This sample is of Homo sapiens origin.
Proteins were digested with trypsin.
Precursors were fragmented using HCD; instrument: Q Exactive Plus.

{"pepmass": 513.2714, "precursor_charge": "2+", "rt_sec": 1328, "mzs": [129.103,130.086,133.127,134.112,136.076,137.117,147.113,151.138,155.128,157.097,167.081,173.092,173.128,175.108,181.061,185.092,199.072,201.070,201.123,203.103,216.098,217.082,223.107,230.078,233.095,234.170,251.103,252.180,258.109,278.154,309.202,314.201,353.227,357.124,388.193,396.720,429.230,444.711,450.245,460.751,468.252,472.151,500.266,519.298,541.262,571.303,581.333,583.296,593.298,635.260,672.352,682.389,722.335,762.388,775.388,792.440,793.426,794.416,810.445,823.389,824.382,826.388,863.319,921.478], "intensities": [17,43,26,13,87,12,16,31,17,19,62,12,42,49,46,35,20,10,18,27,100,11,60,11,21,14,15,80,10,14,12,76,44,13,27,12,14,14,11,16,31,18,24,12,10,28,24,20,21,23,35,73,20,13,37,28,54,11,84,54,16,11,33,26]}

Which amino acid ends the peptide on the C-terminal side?
That is lysine (K).

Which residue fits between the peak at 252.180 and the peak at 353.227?
The difference is 101.047, which corresponds to threonine (T), residue mass 101.048.

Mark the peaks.
155.128 -> y1 | 252.180 -> y2 | 353.227 -> y3 | 468.252 -> y4 | 581.333 -> y5 | 682.389 -> y6 | 810.445 -> y7 | 216.098 -> b2 | 137.117 -> y1-H2O | 234.170 -> y2-H2O | 450.245 -> y4-H2O | 792.440 -> y7-H2O | 793.426 -> y7-NH3 | 396.720 -> y7-H2O 2+ | 921.478 -> y8-NH3 | 460.751 -> y8-H2O 2+ | 199.072 -> b2-NH3 | 541.262 -> b5-NH3

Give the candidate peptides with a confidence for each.
SQQTLDTPK(+8.01), 99%